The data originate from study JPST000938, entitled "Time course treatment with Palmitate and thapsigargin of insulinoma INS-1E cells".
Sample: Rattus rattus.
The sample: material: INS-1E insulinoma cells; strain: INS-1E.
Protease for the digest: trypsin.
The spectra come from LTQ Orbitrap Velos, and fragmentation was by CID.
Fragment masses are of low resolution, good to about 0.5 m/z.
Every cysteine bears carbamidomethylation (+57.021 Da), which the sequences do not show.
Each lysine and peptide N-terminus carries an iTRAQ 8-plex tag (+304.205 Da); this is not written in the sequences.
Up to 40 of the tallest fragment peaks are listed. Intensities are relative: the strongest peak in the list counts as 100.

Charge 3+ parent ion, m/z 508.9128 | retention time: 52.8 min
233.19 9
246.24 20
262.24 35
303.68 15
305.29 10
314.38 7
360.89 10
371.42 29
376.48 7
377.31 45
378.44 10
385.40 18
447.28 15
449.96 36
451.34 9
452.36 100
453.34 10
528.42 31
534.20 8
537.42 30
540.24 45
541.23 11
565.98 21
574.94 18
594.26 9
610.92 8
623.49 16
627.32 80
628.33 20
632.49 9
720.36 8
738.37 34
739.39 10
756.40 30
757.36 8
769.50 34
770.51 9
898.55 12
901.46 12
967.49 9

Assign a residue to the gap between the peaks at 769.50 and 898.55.
Here the gap is 129.05, a match for glutamate (E) with its residue mass of 129.04.

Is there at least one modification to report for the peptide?
No reportable modification.

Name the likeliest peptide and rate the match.
FGPYESYDSR
Posterior probability: 0.99

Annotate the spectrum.
ion	m/z
y_2	262.24
y_5-18^2	305.29
y_5^2	314.38
y_3	377.31
y_3 M+1	378.44
b_4^2	385.40
b_5^2	449.96
b_1	452.36
b_1 M+1	453.34
y_9-18^2	528.42
y_9^2	537.42
y_4	540.24
y_4 M+1	541.23
b_7-18^2	565.98
b_7^2	574.94
b_8-18^2	623.49
y_5	627.32
y_5 M+1	628.33
b_8^2	632.49
y_6	756.40
y_6 M+1	757.36
b_4	769.50
b_4 M+1	770.51
b_5	898.55
y_7-18	901.46